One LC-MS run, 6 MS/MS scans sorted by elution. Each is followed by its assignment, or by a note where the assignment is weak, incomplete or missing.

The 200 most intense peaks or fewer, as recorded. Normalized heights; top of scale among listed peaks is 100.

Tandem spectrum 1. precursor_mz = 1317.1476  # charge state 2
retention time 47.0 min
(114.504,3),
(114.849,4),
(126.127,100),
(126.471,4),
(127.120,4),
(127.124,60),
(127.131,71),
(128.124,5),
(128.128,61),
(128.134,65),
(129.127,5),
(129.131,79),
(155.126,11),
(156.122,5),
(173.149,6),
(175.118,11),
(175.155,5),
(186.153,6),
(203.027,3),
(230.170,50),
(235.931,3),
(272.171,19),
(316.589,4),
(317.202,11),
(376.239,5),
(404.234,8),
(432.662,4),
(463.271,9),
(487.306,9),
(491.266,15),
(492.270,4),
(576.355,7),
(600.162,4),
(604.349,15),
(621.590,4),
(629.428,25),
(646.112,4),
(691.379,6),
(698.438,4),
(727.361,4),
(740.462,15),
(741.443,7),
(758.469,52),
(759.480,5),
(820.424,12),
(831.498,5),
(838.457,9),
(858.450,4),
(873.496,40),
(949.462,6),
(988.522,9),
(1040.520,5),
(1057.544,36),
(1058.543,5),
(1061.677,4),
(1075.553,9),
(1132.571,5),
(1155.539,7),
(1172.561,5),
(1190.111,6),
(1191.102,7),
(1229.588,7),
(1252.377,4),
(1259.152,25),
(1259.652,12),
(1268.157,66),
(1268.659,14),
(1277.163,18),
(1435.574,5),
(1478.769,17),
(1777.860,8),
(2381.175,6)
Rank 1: [+229.1629]-SSSISEEK[+229.1629]GDS[+79.9663]DDEK[+229.1629]PR
Assignment confidence: 0.99
Measured neutral mass: 2632.281 Da
Marked peaks: 126.127 -> reporter ion, 127.120 -> reporter ion, 127.124 -> reporter ion, 127.131 -> reporter ion, 128.124 -> reporter ion, 128.128 -> reporter ion, 128.134 -> reporter ion, 129.127 -> reporter ion, 129.131 -> reporter ion, 175.118 -> y1, 230.170 -> whole tag, 272.171 -> y2, 317.202 -> b1, 376.239 -> a2, 404.234 -> b2, 463.271 -> a3, 487.306 -> internal-EK[+229.1629], 491.266 -> b3, 492.270 -> b3 13C, 576.355 -> a4, 604.349 -> b4, 629.428 -> y3, 691.379 -> b5, 740.462 -> y4-H2O, 741.443 -> y4-NH3, 758.469 -> y4, 759.480 -> y4 13C, 820.424 -> b6, 858.450 -> y11-H3PO4++, 873.496 -> y5, 949.462 -> b7, 988.522 -> y6, 1057.544 -> y7-H3PO4, 1058.543 -> y7-H3PO4 13C, 1132.571 -> b15-H3PO4++, 1172.561 -> y8-H3PO4, 1229.588 -> y9-H3PO4, 1268.157 -> precursor-H3PO4++, 1268.659 -> precursor-H3PO4++ 13C, 1478.769 -> b10

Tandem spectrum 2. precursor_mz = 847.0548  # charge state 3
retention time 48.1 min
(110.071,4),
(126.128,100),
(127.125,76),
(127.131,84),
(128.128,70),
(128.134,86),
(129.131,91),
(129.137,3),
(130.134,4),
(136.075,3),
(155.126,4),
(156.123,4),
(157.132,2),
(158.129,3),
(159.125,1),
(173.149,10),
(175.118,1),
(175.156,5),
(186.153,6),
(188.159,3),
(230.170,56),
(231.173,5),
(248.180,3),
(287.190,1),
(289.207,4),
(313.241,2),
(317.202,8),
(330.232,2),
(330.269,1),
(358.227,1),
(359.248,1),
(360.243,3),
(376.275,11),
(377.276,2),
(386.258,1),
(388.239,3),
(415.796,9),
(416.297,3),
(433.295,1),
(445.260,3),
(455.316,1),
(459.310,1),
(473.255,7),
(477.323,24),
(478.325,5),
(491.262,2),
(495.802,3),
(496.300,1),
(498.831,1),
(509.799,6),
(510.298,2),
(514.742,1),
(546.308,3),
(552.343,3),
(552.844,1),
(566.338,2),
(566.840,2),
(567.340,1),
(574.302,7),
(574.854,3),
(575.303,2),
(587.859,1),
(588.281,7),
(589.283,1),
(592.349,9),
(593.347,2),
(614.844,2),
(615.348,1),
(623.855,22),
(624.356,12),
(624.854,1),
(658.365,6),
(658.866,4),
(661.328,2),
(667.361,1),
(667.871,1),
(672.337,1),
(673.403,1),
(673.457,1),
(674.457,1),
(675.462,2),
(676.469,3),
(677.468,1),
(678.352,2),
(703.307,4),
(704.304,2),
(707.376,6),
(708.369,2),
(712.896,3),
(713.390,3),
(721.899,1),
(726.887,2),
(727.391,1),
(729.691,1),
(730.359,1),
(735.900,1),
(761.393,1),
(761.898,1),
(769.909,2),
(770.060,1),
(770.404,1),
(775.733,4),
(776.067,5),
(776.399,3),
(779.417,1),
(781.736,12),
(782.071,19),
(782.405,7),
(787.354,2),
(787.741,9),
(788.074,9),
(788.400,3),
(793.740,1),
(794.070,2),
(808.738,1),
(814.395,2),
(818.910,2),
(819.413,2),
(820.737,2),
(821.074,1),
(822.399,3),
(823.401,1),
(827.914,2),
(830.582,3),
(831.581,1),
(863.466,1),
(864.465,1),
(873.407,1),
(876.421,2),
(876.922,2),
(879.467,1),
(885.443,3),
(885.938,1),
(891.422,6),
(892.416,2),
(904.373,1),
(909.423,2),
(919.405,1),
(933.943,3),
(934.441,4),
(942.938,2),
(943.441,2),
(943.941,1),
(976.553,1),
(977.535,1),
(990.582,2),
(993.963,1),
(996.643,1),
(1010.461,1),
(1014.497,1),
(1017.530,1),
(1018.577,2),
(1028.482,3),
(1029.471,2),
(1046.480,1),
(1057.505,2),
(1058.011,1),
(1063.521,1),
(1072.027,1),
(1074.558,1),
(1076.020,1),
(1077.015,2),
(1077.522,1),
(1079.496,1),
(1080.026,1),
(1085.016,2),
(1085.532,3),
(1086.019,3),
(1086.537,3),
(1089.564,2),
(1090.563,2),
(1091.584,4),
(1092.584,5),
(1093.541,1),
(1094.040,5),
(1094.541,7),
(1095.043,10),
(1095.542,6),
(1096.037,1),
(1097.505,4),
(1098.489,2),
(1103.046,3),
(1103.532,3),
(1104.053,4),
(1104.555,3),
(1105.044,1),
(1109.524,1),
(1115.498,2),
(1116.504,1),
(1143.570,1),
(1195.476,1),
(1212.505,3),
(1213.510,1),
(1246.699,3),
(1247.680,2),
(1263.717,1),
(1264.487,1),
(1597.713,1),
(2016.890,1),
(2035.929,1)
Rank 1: [+229.1629]-SAGESK[+229.1629]LDS[+79.9663]HS[+79.9663]DDDTK[+229.1629]
Assignment confidence: 0.99
Measured neutral mass: 2538.143 Da
Marked peaks: 110.071 -> immonium H, 126.128 -> reporter ion, 127.125 -> reporter ion, 127.131 -> reporter ion, 128.128 -> reporter ion, 128.134 -> reporter ion, 129.131 -> reporter ion, 129.137 -> reporter ion, 130.134 -> reporter ion, 230.170 -> whole tag, 231.173 -> whole tag 13C, 289.207 -> a1, 317.202 -> b1, 359.248 -> y1-NH3, 360.243 -> a2, 376.275 -> y1, 377.276 -> y1 13C, 388.239 -> b2, 445.260 -> b3, 459.310 -> y2-H2O, 477.323 -> y2, 478.325 -> y2 13C, 509.799 -> b6++, 510.298 -> b6++ 13C, 514.742 -> y7-H3PO4++, 546.308 -> a4, 566.338 -> b7++, 566.840 -> b7++ 13C, 567.340 -> b7++ 13C2, 574.302 -> b4, 575.303 -> b4 13C, 592.349 -> y3, 614.844 -> b8-H2O++, 615.348 -> b8-H2O++ 13C, 623.855 -> b8++, 624.356 -> b8++ 13C, 624.854 -> b8++ 13C2, 658.365 -> b9-H3PO4++, 658.866 -> b9-H3PO4++ 13C, 661.328 -> b5, 673.403 -> internal-SK[+229.1629]LD, 707.376 -> y4, 814.395 -> precursor-H3PO4+++, 822.399 -> y5, 823.401 -> y5 13C, 891.422 -> y6-H3PO4, 934.441 -> y12-H3PO4++, 1028.482 -> y7-H3PO4, 1195.476 -> y8-H3PO4, 1246.699 -> b8

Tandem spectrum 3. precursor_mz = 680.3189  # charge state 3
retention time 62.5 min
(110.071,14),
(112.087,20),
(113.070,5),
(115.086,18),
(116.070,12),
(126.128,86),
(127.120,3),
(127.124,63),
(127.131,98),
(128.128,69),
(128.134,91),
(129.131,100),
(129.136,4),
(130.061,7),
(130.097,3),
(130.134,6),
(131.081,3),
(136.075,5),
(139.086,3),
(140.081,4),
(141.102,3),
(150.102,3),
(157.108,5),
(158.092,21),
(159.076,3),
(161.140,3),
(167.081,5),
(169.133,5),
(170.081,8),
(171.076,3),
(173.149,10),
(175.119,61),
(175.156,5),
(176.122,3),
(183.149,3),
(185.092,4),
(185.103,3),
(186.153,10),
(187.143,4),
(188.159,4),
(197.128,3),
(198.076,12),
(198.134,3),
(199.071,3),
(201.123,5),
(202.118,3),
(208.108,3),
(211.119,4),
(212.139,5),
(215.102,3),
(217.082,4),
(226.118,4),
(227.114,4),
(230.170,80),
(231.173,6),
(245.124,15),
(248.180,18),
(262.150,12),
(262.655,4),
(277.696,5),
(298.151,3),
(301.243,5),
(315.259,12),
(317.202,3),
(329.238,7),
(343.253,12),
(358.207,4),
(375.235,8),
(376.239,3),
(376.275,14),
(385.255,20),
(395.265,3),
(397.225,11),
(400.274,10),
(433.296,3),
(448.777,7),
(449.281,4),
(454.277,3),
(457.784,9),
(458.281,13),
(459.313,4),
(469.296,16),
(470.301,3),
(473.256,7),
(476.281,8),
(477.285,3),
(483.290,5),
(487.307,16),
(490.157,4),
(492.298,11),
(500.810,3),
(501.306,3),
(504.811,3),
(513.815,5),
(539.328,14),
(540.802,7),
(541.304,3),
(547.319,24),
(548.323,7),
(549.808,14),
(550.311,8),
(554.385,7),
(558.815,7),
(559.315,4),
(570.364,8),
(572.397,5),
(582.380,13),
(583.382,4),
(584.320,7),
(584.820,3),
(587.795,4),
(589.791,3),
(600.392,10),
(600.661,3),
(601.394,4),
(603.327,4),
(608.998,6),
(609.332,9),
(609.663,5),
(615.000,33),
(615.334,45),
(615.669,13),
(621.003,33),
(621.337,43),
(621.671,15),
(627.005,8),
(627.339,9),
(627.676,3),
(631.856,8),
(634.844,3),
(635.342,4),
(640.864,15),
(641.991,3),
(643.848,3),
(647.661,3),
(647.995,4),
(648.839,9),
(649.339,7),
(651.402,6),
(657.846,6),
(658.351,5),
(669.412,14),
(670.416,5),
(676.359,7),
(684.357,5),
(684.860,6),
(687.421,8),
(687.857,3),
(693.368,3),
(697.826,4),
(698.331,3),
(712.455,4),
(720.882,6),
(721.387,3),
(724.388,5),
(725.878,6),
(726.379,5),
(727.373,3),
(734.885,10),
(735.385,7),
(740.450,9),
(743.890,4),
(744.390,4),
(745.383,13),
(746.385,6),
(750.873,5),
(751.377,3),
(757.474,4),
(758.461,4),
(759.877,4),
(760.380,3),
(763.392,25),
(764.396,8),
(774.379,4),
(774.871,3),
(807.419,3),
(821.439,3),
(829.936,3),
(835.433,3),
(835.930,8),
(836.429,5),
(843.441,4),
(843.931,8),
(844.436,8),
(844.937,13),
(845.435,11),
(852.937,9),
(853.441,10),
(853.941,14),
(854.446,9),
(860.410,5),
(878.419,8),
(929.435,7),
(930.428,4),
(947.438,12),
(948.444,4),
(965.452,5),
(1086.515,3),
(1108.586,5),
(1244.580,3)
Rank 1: [+229.1629]-LGSLS[+79.9663]ARS[+79.9663]DSEATISR
Assignment confidence: 0.35
Lower-ranked matches: [+229.1629]-LGSLSARS[+79.9663]DS[+79.9663]EATISR (confidence 0.30); [+229.1629]-LGSLS[+79.9663]ARSDS[+79.9663]EATISR (confidence 0.30)
Too few site-determining ions to place the modification firmly.
Measured neutral mass: 2037.935 Da
Marked peaks (first sequence): 112.087 -> immonium R-NH3, 126.128 -> reporter ion, 127.120 -> reporter ion, 127.124 -> reporter ion, 127.131 -> reporter ion, 128.128 -> reporter ion, 128.134 -> reporter ion, 129.131 -> reporter ion, 129.136 -> reporter ion, 130.134 -> reporter ion, 157.108 -> y1-H2O, 158.092 -> y1-NH3, 175.119 -> y1, 176.122 -> y1 13C, 230.170 -> whole tag, 231.173 -> whole tag 13C, 245.124 -> y2-NH3, 262.150 -> y2, 315.259 -> a1, 343.253 -> b1, 358.207 -> y3-NH3, 375.235 -> y3, 376.239 -> y3 13C, 400.274 -> b2, 448.777 -> b7-H3PO4++, 449.281 -> b7-H3PO4++ 13C, 459.313 -> a3, 469.296 -> b3-H2O, 470.301 -> b3-H2O 13C, 476.281 -> y4, 477.285 -> y4 13C, 487.307 -> b3, 547.319 -> y5, 548.323 -> y5 13C, 572.397 -> a4, 582.380 -> b4-H2O, 583.382 -> b4-H2O 13C, 587.795 -> y11-H3PO4++, 589.791 -> b9-H3PO4++, 600.392 -> b4, 601.394 -> b4 13C, 647.661 -> precursor-H3PO4+++, 647.995 -> precursor-H3PO4+++ 13C, 669.412 -> b5-H3PO4, 670.416 -> b5-H3PO4 13C, 676.359 -> y6, 697.826 -> b11-H3PO4++, 698.331 -> b11-H3PO4++ 13C, 740.450 -> b6-H3PO4, 745.383 -> y7-H2O, 746.385 -> y7-H2O 13C, 763.392 -> y7, 764.396 -> y7 13C, 860.410 -> y8-H2O, 878.419 -> y8, 947.438 -> y9-H3PO4, 948.444 -> y9-H3PO4 13C

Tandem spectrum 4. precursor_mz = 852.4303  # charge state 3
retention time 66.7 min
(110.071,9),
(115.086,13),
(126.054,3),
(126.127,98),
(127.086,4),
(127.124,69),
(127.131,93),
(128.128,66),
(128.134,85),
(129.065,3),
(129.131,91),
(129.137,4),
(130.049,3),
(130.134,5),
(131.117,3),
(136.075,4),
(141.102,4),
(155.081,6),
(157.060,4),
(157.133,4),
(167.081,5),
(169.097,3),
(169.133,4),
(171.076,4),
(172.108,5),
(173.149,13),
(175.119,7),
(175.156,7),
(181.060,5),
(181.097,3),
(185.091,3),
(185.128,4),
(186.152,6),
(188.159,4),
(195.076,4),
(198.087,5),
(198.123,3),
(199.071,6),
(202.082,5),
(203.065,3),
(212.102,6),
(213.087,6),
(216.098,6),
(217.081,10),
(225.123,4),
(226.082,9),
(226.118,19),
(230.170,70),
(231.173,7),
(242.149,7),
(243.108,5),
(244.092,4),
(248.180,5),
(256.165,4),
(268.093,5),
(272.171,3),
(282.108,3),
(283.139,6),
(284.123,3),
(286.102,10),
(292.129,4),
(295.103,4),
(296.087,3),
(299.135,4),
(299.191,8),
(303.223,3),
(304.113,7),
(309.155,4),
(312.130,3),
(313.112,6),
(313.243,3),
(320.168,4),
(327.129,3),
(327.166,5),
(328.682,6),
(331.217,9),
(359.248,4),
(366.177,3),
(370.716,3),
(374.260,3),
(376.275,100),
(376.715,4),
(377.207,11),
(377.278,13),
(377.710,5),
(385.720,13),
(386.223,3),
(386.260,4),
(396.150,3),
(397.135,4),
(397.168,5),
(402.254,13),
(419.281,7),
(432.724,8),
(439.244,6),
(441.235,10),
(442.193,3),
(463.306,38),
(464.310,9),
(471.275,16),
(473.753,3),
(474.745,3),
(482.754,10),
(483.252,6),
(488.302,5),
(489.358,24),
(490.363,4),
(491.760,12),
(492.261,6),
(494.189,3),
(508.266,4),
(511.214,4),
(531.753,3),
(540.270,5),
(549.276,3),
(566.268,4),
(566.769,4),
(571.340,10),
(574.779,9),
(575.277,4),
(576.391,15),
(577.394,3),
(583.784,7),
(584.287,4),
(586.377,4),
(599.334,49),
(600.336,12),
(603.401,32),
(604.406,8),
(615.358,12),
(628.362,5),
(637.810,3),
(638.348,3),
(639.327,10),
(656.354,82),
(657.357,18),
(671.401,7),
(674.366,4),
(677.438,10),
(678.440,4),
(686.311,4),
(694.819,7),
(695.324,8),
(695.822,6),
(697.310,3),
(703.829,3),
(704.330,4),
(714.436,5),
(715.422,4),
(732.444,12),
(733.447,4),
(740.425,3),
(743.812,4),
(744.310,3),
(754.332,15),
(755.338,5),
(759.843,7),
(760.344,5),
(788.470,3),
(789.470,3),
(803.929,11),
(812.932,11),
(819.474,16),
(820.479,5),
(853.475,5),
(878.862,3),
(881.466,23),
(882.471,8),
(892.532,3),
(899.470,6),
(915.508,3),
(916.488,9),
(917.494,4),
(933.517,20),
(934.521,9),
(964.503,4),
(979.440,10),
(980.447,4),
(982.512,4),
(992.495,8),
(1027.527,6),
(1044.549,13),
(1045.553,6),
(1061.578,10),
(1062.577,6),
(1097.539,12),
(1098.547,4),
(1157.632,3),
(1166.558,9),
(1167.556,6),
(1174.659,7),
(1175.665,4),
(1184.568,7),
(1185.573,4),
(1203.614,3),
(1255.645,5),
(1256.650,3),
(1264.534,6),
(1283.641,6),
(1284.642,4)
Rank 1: [+229.1629]-TAS[+79.9663]QGPQTDSVIQNSENIK[+229.1629]
Assignment confidence: 0.99
Measured neutral mass: 2554.269 Da
Marked peaks: 126.127 -> reporter ion, 127.086 -> internal-GP-CO, 127.124 -> reporter ion, 127.131 -> reporter ion, 128.128 -> reporter ion, 128.134 -> reporter ion, 129.131 -> reporter ion, 129.137 -> reporter ion, 130.134 -> reporter ion, 155.081 -> internal-GP, 198.123 -> internal-PQ-CO, 199.071 -> internal-TD-H2O, 202.082 -> internal-NS, 203.065 -> internal-DS, 216.098 -> internal-EN-CO, 217.081 -> internal-TD, 226.082 -> internal-EN-H2O, 226.118 -> internal-PQ, 230.170 -> whole tag, 231.173 -> whole tag 13C, 242.149 -> internal-IQ, 243.108 -> internal-QN, 244.092 -> internal-EN, 283.139 -> internal-QGP, 286.102 -> internal-TDS-H2O, 303.223 -> a1, 304.113 -> internal-TDS, 309.155 -> internal-PQT-H2O, 327.166 -> internal-PQT, 331.217 -> b1, 359.248 -> y1-NH3, 374.260 -> a2, 376.275 -> y1, 377.278 -> y1 13C, 402.254 -> b2, 442.193 -> internal-PQTD, 471.275 -> b3-H3PO4, 489.358 -> y2, 490.363 -> y2 13C, 586.377 -> y3-NH3, 599.334 -> b4-H3PO4, 600.336 -> b4-H3PO4 13C, 603.401 -> y3, 604.406 -> y3 13C, 628.362 -> y9-H2O++, 656.354 -> b5-H3PO4, 657.357 -> b5-H3PO4 13C, 697.310 -> b4, 714.436 -> y4-H2O, 715.422 -> y4-NH3, 732.444 -> y4, 733.447 -> y4 13C, 754.332 -> b5, 755.338 -> b5 13C, 819.474 -> y5, 820.479 -> y5 13C, 881.466 -> b7-H3PO4, 882.471 -> b7-H3PO4 13C, 915.508 -> y6-H2O, 916.488 -> y6-NH3, 917.494 -> y6-NH3 13C, 933.517 -> y6, 934.521 -> y6 13C, 979.440 -> b7, 980.447 -> b7 13C, 982.512 -> b8-H3PO4, 1044.549 -> y7-NH3, 1045.553 -> y7-NH3 13C, 1061.578 -> y7, 1062.577 -> y7 13C, 1097.539 -> b9-H3PO4, 1098.547 -> b9-H3PO4 13C, 1157.632 -> y8-NH3, 1174.659 -> y8, 1175.665 -> y8 13C, 1184.568 -> b10-H3PO4, 1185.573 -> b10-H3PO4 13C, 1264.534 -> b10-H2O, 1283.641 -> b11-H3PO4, 1284.642 -> b11-H3PO4 13C

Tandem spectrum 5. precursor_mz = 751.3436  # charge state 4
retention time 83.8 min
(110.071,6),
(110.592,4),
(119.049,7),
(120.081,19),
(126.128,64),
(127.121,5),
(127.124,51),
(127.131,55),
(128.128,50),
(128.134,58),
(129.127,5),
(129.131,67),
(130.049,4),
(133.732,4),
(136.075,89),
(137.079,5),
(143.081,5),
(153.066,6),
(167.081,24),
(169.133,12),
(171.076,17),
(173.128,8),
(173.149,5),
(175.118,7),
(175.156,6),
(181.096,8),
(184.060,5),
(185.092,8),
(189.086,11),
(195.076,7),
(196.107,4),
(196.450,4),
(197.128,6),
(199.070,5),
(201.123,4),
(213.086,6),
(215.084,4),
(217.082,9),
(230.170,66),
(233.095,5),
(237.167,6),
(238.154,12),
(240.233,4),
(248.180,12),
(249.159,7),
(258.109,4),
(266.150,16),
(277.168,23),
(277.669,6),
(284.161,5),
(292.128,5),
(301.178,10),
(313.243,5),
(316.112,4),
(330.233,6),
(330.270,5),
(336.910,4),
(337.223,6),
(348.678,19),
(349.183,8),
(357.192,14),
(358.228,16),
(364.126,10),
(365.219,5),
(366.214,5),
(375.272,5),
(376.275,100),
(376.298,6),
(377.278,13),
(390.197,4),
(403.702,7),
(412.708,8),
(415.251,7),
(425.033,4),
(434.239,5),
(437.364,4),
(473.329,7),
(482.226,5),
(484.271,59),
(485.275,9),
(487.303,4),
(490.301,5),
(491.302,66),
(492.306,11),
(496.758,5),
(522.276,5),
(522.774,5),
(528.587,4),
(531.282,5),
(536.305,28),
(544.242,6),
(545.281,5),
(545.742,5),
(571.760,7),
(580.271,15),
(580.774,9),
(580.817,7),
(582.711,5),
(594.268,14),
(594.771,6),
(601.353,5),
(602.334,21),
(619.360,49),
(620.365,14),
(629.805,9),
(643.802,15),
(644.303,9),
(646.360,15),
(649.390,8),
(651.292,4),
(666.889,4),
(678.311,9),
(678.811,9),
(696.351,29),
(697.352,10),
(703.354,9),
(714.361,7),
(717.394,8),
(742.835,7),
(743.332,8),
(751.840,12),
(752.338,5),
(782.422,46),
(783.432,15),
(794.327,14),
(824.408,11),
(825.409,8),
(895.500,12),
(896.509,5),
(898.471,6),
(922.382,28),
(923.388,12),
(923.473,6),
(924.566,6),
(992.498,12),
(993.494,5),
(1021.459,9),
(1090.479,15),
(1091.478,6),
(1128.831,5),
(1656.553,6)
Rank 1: [+229.1629]-QGS[+79.9663]PDQVS[+79.9663]PVSEMTSTSLYQDK[+229.1629]
Assignment confidence: 0.99
Measured neutral mass: 3001.345 Da
Marked peaks: 126.128 -> reporter ion, 127.121 -> reporter ion, 127.124 -> reporter ion, 127.131 -> reporter ion, 128.128 -> reporter ion, 128.134 -> reporter ion, 129.127 -> reporter ion, 129.131 -> reporter ion, 136.075 -> immonium Y, 137.079 -> immonium Y 13C, 169.133 -> internal-PV-CO, 171.076 -> internal-TS-H2O, 173.128 -> internal-SL-CO, 185.092 -> internal-PD-CO, 189.086 -> internal-TS, 197.128 -> internal-PV, 199.070 -> internal-SE-H2O, 201.123 -> internal-SL, 213.086 -> internal-PD, 215.084 -> internal-MT-H2O, 217.082 -> internal-SE, 230.170 -> whole tag, 233.095 -> internal-MT, 266.150 -> internal-PVS-H2O, 284.161 -> internal-PVS, 292.128 -> internal-YQ, 301.178 -> y3-H2O++, 330.233 -> a1, 358.228 -> b1, 364.126 -> internal-VS[+79.9663]P, 376.275 -> y1, 377.278 -> y1 13C, 415.251 -> b2, 484.271 -> b3-H3PO4, 485.275 -> b3-H3PO4 13C, 491.302 -> y2, 492.306 -> y2 13C, 544.242 -> internal-PVSEM, 601.353 -> y3-H2O, 602.334 -> y3-NH3, 619.360 -> y3, 620.365 -> y3 13C, 696.351 -> b5-H3PO4, 697.352 -> b5-H3PO4 13C, 782.422 -> y4, 783.432 -> y4 13C, 794.327 -> b5, 824.408 -> b6-H3PO4, 825.409 -> b6-H3PO4 13C, 895.500 -> y5, 896.509 -> y5 13C, 922.382 -> b6, 923.388 -> b6 13C, 923.473 -> b7-H3PO4, 1021.459 -> b7, 1090.479 -> b8-H3PO4, 1091.478 -> b8-H3PO4 13C

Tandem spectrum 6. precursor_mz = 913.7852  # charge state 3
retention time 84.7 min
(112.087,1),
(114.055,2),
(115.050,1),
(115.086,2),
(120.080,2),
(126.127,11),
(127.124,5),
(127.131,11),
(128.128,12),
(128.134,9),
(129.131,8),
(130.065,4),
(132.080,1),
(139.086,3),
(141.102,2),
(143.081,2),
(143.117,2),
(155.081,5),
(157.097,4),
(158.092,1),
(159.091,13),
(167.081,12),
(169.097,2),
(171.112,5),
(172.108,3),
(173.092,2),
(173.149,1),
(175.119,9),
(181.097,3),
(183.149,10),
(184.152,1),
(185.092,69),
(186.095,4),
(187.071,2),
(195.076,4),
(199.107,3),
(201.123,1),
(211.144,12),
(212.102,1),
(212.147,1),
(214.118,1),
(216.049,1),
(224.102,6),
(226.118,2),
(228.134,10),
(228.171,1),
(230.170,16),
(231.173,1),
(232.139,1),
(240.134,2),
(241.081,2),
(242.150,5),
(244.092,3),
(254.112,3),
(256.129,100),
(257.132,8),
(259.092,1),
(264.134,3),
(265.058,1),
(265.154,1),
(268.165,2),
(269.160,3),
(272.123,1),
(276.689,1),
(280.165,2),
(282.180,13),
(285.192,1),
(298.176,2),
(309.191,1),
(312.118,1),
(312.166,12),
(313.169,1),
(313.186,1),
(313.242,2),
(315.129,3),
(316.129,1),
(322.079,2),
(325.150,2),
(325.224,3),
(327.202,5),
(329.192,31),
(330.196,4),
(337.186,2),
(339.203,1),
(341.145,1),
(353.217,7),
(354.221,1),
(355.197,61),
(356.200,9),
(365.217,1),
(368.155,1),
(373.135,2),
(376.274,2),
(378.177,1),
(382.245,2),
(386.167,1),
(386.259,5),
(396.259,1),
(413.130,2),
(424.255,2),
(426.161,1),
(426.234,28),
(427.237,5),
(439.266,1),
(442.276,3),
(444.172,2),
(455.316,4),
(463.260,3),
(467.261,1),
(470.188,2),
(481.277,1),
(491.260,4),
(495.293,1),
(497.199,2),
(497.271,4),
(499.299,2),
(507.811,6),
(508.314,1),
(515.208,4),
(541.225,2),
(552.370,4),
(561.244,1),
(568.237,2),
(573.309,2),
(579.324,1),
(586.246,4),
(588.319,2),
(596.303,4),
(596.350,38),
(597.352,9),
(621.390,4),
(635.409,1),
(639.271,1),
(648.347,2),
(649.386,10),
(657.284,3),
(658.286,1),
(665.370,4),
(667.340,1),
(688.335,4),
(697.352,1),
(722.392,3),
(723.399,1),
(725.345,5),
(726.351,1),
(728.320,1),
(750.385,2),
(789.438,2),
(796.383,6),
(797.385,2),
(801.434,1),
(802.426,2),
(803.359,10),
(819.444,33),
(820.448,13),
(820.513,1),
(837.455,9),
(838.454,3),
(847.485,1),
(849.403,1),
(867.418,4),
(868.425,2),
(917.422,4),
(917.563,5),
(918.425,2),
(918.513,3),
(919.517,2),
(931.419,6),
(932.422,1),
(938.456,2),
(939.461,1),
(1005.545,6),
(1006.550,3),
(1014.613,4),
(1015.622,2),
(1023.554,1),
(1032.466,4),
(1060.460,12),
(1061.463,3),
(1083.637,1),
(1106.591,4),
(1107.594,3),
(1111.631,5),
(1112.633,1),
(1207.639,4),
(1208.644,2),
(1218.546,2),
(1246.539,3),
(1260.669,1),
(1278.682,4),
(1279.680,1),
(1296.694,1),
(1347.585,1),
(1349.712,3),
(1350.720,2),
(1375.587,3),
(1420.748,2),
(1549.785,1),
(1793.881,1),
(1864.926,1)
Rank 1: [+42.0106]-AAAVAAPLAAGGEEAAATTSVPGS[+79.9663]PGLPGR
Assignment confidence: 0.90
Lower-ranked matches: [+42.0106]-AAAVAAPLAAGGEEAAATTS[+79.9663]VPGSPGLPGR (confidence 0.10)
Too few site-determining ions to place the modification firmly.
Measured neutral mass: 2738.334 Da
Marked peaks (first sequence): 112.087 -> immonium R-NH3, 114.055 -> b1, 115.050 -> internal-GG, 115.086 -> internal-AA-CO, 126.127 -> reporter ion, 127.124 -> reporter ion, 127.131 -> reporter ion, 128.128 -> reporter ion, 128.134 -> reporter ion, 129.131 -> reporter ion, 141.102 -> internal-AP-CO, 143.081 -> internal-AA, 143.117 -> internal-AV-CO, 155.081 -> internal-PG, 157.097 -> a2, 158.092 -> y1-NH3, 167.081 -> b2-H2O, 169.097 -> internal-AP, 171.112 -> internal-AV, 173.092 -> internal-AT, 175.119 -> y1, 183.149 -> internal-PL-CO, 184.152 -> internal-PL-CO 13C, 185.092 -> b2, 186.095 -> b2 13C, 187.071 -> internal-GE, 211.144 -> internal-PL, 212.147 -> internal-PL 13C, 214.118 -> internal-AAA, 228.134 -> a3, 232.139 -> y2, 240.134 -> internal-AAP, 241.081 -> internal-EE-H2O, 242.150 -> internal-AAV, 244.092 -> internal-GGE, 254.112 -> internal-EAA-H2O, 256.129 -> b3, 257.132 -> b3 13C, 259.092 -> internal-EE, 265.058 -> internal-S[+79.9663]P, 268.165 -> internal-PGL, 272.123 -> internal-EAA, 282.180 -> internal-APL, 312.166 -> y3-NH3, 313.169 -> y3-NH3 13C, 313.186 -> internal-AAVA, 315.129 -> internal-AGGE, 316.129 -> internal-AGGE 13C, 322.079 -> internal-PGS[+79.9663], 327.202 -> a4, 329.192 -> y3, 330.196 -> y3 13C, 337.186 -> b4-H2O, 339.203 -> internal-VAAP, 353.217 -> internal-AAPL, 354.221 -> internal-AAPL 13C, 355.197 -> b4, 356.200 -> b4 13C, 365.217 -> internal-PGLP, 373.135 -> internal-GGEE, 426.234 -> b5, 427.237 -> b5 13C, 442.276 -> y4, 467.261 -> internal-PLAAGG, 497.271 -> b6, 499.299 -> y5, 579.324 -> y6-NH3, 596.350 -> y6, 597.352 -> y6 13C, 665.370 -> y7-H3PO4, 722.392 -> y8-H3PO4, 723.399 -> y8-H3PO4 13C, 819.444 -> y9-H3PO4, 820.448 -> y9-H3PO4 13C, 917.422 -> y9, 918.425 -> y9 13C, 918.513 -> y10-H3PO4, 919.517 -> y10-H3PO4 13C, 1005.545 -> y11-H3PO4, 1006.550 -> y11-H3PO4 13C, 1106.591 -> y12-H3PO4, 1107.594 -> y12-H3PO4 13C, 1207.639 -> y13-H3PO4, 1208.644 -> y13-H3PO4 13C, 1278.682 -> y14-H3PO4, 1279.680 -> y14-H3PO4 13C, 1349.712 -> y15-H3PO4, 1350.720 -> y15-H3PO4 13C, 1420.748 -> y16-H3PO4, 1549.785 -> y17-H3PO4

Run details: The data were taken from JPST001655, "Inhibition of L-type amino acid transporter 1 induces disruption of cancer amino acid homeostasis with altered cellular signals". The sample under study is from Homo sapiens. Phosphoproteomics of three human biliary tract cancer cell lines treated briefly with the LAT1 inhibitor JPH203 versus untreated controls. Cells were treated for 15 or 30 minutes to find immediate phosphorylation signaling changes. Experimental condition: material: biliary tract cancer cells; strain: KKU-100; time: 15 min; extract: Fe(III)-IMAC phosphopeptide enrichment. The protease used was trypsin. Measurements were performed with Q Exactive as the instrument.